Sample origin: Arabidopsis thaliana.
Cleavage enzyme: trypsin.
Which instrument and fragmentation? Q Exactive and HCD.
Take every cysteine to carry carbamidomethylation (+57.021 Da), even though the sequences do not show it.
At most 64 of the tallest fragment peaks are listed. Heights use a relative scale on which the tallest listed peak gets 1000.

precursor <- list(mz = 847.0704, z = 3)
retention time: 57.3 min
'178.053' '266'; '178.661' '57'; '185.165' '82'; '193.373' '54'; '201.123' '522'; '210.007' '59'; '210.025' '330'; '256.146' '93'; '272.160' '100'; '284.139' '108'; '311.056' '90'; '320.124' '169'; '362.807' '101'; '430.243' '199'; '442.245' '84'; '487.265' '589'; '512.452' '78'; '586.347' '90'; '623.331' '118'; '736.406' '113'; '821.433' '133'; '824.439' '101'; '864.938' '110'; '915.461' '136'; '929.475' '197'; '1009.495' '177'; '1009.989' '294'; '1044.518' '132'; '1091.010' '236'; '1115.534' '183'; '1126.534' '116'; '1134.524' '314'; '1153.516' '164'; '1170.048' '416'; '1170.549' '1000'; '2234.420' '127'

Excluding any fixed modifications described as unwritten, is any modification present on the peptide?
None to report.

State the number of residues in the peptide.
It has 22 residues.

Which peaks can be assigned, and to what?
430.243 = y3 +PWK, 487.265 = y4 +G, 915.461 = y8, 1044.518 = y9 +E, 1115.534 = y10 +A, 821.433 = y14 2+, 864.938 = y15 2+ +S, 929.475 = y16 2+ +E, 1009.495 = y17 2+ +C, 1091.010 = y18 2+ +Y, 1134.524 = y19 2+ +S, 1170.048 = y20 2+ +A, 201.123 = b2 +SI, 272.160 = b3 +A, 256.146 = int. PW-CO, 284.139 = int. PW, 1009.989 = y17 2+ iso1, 1170.549 = y20 2+ iso1

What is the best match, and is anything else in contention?
SIASYCESWRLAAETNNVGPWK
P(correct): 0.99

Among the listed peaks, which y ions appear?
y3, y4, y8, y9, y10, y14, y15, y16, y17, y18, y19 and y20.

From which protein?
(thale cress) hypothetical protein (AT9943_LOCUS17021, A0A7G2F1H0), residues 39 to 60; number of other genes with the same peptide: 2.

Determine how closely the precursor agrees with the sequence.
By calculation the m/z is 847.0727, which means an error of -2.7 ppm.

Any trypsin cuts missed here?
Missed cleavage count: 1; located after R10.